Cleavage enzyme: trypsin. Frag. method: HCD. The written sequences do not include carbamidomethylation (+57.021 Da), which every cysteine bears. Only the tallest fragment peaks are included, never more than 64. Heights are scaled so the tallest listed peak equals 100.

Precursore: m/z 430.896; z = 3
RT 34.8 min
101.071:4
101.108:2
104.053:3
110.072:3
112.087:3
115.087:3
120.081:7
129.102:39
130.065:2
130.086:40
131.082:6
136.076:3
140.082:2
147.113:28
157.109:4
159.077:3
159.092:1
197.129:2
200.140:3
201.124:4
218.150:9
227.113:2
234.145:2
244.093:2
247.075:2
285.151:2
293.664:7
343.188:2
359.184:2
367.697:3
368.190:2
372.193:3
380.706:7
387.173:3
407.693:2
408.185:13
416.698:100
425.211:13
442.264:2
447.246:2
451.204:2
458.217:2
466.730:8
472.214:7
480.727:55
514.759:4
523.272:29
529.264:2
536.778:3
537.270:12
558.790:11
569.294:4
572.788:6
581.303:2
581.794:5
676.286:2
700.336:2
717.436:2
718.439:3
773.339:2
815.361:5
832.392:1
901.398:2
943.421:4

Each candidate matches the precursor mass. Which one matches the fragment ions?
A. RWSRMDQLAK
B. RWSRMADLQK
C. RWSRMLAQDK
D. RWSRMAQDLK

Candidate A: RWSRMDQLAK. Matched b and y ions per candidate: 10 for A, 5 for B, 5 for C and 5 for D.

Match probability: 99%
Ion assignments: y1 +K = 147.113 | y2 +A = 218.150 | b2 +RW = 343.188 | b4^2 +SR = 293.664 | b5^2 +M = 359.184 | b6 +D = 832.392 | b6^2 = 416.698 | b7^2 +Q = 480.727 | b8^2 +L = 537.270 | b9^2 +A = 572.788 | y1-18 = 129.102 | y1-17 = 130.086 | y2-18 = 200.140 | y2-17 = 201.124 | y4-17 = 442.264 | y9-18^2 = 558.790 | b4-17 = 569.294 | b4-17^2 = 285.151 | b5-17 = 700.336 | b6-17 = 815.361 | b6-18^2 = 407.693 | b6-17^2 = 408.185 | b7-17 = 943.421 | b7-17^2 = 472.214 | int. DQ = 244.093 | int. MD = 247.075 | imm(Q) = 101.071 | imm(K) = 101.108 | imm(M) = 104.053 | imm(R-17) = 112.087 | imm(W) = 159.092